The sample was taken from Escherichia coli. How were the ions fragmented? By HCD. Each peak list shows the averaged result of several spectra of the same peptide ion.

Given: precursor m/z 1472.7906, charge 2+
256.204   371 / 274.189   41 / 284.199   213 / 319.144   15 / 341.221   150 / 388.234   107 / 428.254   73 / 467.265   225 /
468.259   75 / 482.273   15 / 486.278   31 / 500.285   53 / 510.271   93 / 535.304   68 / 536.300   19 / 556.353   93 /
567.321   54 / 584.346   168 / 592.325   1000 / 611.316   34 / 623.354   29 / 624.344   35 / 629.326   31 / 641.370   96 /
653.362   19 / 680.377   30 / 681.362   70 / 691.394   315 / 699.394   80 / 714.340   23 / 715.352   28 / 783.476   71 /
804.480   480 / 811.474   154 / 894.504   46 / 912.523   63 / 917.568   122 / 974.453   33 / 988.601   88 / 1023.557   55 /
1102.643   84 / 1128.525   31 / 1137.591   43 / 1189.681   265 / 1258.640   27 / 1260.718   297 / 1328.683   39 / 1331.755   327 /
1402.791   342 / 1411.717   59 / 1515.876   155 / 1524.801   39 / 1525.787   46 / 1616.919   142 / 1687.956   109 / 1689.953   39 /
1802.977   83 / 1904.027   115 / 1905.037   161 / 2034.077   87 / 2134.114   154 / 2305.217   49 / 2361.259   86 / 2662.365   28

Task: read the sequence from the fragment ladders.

Precursor m/z = 1472.7906, charge = 2+, neutral mass = 2943.567 Da.

y series read C-terminus first; origin at water plus a proton (19.018):
y2 274.189: +255.171 = a gap consistent with R + V
y3 388.234: +114.045 = N
y4 535.304: +147.070 = F
y5 592.325: +57.021 = G
y6 691.394: +99.069 = V
y7 804.480: +113.086 = L/I
y8 917.568: +113.088 = L/I
y9 988.601: +71.033 = A
y10 1102.643: +114.042 = N
y11 1189.681: +87.038 = S
y12 1260.718: +71.037 = A
y13 1331.755: +71.037 = A
y14 1402.791: +71.036 = A
y15 1515.876: +113.085 = L/I
y16 1616.919: +101.043 = T
y17 1687.956: +71.037 = A
y18 1802.977: +115.021 = D
y19 1904.027: +101.050 = T
y21 2134.114: +230.087 = a gap consistent with E + T
y(n) 2361.259: +227.145 = a gap consistent with A + R, or K + V, or L/I + N, or Q + V
What is left from the last y ion to MH+: 583.31 = an unread stretch

b-ion series, N-terminus onward, starting at 1.007 (a proton):
b(n) 284.199: +283.192 = an unread stretch
b(n) 341.221: +57.022 = G
b(n) 428.254: +87.033 = S
b(n) 584.346: +156.092 = a gap consistent with R, or G + V
b(n) 641.370: +57.024 = G
b(n) 811.474: +170.104 = a gap consistent with A + V, or G + L/I
b(n) 912.523: +101.049 = T
b(n) 1328.683: +416.160 = an unread stretch

b 912.523 plus y 1904.027 differs from the neutral mass plus two protons by 129.03 = E

These steps get as far as <283.192>GS<156.092>G<170.104>TETDATLAAASNALLVGFN<255.171>, leaving the gaps open. I and L are not distinguished.

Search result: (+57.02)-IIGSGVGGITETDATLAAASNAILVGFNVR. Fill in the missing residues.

Gap 283.192 -> (+57.02)-II (283.190)
Gap 156.092 -> GV (156.090)
Gap 170.104 -> GI (170.106)
Gap 255.171 -> VR (255.170)
The peptide's calculated mass is 2943.567 Da.

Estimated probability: 99%
Labelled peaks: 256.204 [a2]; 274.189 [y2]; 284.199 [b2]; 319.144 [int. GFN]; 341.221 [b3]; 388.234 [y3]; 428.254 [b4]; 467.265 [b5-H2O]; 535.304 [y4]; 536.300 [y4 iso1]; 556.353 [a6]; 584.346 [b6]; 592.325 [y5]; 623.354 [b7-H2O]; 641.370 [b7]; 680.377 [b8-H2O]; 691.394 [y6]; 783.476 [a9]; 804.480 [y7]; 811.474 [b9]; 894.504 [b10-H2O]; 912.523 [b10]; 917.568 [y8]; 988.601 [y9]; 1023.557 [b11-H2O]; 1102.643 [y10]; 1189.681 [y11]; 1260.718 [y12]; 1328.683 [b14]; 1331.755 [y13]; 1402.791 [y14]; 1411.717 [b15-H2O]; 1515.876 [y15]; 1524.801 [b16-H2O]; 1525.787 [b16-H2O iso1]; 1616.919 [y16]; 1687.956 [y17]; 1802.977 [y18]; 1904.027 [y19]; 1905.037 [y19 iso1]; 2134.114 [y21]; 2361.259 [y24]